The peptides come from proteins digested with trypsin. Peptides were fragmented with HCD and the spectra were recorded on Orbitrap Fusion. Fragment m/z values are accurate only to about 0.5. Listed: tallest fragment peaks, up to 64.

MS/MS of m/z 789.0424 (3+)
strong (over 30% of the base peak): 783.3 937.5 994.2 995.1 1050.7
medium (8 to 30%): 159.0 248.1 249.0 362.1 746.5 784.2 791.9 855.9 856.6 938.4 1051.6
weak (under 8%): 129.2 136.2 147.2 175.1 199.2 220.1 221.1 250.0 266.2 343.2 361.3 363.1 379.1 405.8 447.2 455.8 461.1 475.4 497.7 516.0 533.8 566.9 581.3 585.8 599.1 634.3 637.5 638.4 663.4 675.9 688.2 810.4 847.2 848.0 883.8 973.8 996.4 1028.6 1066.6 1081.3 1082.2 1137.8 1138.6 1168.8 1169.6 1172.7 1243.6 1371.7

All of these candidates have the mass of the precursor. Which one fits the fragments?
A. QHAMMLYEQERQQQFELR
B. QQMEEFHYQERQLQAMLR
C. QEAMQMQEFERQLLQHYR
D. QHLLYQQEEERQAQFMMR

Final answer: D, QHLLYQQEEERQAQFMMR. Matches (b and y ions) = 6 for A, 4 for B, 3 for C and 14 for D.

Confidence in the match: 0.99
Fragment ions: 175.1 [y1] | 599.1 [y9^2] | 663.4 [y10^2] | 855.9 [y13^2] | 937.5 [y14^2] | 994.2 [y15^2] | 1050.7 [y16^2] | 746.5 [y17^3] | 266.2 [b2] | 379.1 [b3] | 248.1 [b2-H2O] | 249.0 [b2-NH3] | 362.1 [b3-NH3] | 783.3 [y6 or b6] | 791.9 [y12^2 or b12^2] | 136.2 [immonium Y] | 363.1 [b3-NH3 M+1]